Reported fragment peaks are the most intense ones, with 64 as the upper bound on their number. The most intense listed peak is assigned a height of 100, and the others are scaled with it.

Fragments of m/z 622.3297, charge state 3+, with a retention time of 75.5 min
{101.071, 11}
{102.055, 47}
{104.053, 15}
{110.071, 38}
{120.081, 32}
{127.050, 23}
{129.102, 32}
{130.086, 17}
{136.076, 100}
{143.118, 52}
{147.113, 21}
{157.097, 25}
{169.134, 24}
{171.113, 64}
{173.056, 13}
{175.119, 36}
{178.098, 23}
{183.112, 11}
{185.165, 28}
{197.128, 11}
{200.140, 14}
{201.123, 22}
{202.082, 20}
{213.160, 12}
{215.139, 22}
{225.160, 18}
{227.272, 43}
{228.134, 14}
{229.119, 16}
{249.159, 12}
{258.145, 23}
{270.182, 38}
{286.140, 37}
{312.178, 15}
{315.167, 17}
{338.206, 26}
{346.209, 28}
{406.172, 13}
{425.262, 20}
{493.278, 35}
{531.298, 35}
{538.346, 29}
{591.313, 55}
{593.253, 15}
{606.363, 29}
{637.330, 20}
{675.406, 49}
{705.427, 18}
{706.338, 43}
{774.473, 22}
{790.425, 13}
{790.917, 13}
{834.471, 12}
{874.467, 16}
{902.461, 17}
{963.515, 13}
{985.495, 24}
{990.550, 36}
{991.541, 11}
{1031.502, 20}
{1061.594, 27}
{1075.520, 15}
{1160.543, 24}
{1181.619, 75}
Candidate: GDLGVEIPVEEVIFAQK plus a sodium ion in place of a proton (+21.982 Da), site not determined
Confidence in the match: 90%
Measured neutral mass: 1863.967 Da
Identified fragments:
1181.62	y10
591.31	y10 2+
102.06	immonium E
270.18	LGV internal
286.14	b3
493.28	y4
120.08	immonium F
129.10	y1-H2O
606.36	y5
346.21	y3
985.50	y8
1160.54	b11
258.15	a3
147.11	y1
1031.50	b10
705.43	y6
130.09	y1-NH3
173.06	b2
790.43	y14 2+
834.47	y7
101.07	immonium Q

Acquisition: Cleavage enzyme: trypsin. Ion dissociation was performed by HCD.